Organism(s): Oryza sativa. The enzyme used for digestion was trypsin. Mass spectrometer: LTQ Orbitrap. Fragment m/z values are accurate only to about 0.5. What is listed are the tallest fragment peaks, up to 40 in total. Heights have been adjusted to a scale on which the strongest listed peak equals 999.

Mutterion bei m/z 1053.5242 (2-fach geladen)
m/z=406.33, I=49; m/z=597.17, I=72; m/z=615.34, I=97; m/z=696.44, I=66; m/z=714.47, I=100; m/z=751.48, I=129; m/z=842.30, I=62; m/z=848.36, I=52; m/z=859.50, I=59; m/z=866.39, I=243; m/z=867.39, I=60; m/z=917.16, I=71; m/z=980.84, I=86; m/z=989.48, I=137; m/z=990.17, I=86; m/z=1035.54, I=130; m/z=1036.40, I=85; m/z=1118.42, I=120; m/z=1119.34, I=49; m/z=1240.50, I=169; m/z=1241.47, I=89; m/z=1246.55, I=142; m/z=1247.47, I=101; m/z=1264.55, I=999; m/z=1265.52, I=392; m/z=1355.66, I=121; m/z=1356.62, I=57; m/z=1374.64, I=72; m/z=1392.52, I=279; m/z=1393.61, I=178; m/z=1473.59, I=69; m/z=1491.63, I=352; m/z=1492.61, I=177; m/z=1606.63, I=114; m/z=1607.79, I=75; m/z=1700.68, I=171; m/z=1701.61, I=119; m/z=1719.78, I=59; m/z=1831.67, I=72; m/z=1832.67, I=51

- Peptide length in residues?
  18 residues in total.

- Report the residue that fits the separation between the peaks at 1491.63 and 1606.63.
  The spacing comes out at 115.00. That corresponds to aspartate (D), residue mass 115.03.

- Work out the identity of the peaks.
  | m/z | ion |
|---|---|
| 406.33 | y3 +MKK |
| 751.48 | y6 +ETD |
| 866.39 | y7 +D |
| 1264.55 | y10 +PWD |
| 1392.52 | y11 +K |
| 1491.63 | y12 +V |
| 1606.63 | y13 +D |
| 1719.78 | y14 +L |
| 917.16 | y15^2 +L |
| 615.34 | b6 |
| 714.47 | b7 +V |
| 842.30 | b8 +K |
| 1240.50 | b11 +PWD |
| 1355.66 | b12 +D |
| 1700.68 | b15 +ETD |
| 1831.67 | b16 +M |
| 848.36 | y7-H2O |
| 1246.55 | y10-H2O |
| 1374.64 | y11-H2O |
| 1473.59 | y12-H2O |
| 597.17 | b6-H2O |
| 696.44 | b7-H2O |
| 867.39 | y7 isotope |
| 1241.47 | b11 isotope |
| 1247.47 | y10-H2O isotope |
| 1265.52 | y10 isotope |
| 1356.62 | b12 isotope |
| 1393.61 | y11 isotope |
| 1492.61 | y12 isotope |
| 1607.79 | y13 isotope |
| 1701.61 | b15 isotope |
| 1832.67 | b16 isotope |

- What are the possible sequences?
  1. SSVLLDVKPWDDETDMKK (high)

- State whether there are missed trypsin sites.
  Yes, 1; the enzyme did not cut after K17.

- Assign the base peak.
  At m/z 1264.55: y10, corresponding to the last 10 residues (PWDDETDMKK), charge 1+.

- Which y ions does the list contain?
  y3, y6, y7, y10, y11, y12, y13, y14 and y15.